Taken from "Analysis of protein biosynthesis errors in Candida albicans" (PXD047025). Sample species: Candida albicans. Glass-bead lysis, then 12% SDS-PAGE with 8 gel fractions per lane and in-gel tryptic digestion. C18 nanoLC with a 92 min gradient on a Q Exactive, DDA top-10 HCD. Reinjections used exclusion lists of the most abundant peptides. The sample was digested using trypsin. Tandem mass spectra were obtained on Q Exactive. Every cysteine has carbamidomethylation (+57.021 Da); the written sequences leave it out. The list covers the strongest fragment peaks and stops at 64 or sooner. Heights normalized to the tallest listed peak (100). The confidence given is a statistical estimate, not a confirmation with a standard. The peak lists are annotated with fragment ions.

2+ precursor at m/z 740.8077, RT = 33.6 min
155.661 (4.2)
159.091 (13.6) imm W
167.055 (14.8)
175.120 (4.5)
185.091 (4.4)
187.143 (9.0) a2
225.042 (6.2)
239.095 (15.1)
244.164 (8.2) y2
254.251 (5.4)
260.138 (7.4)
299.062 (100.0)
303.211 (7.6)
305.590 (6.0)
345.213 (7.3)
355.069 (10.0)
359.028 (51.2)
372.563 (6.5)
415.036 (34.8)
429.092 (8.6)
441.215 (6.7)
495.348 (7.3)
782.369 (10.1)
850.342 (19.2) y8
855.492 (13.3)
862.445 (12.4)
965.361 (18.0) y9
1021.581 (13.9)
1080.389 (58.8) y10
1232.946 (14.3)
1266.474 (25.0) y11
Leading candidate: ITWDDSDDSDSPK
Posterior probability: 90%
Modifications: none; Calculated mass: 1479.6001 Da; Precursor mass error: +0.5 ppm; Matched intensity: 29%; Residues whose order the peaks leave open: I1-T2, S6-S11, P12-K13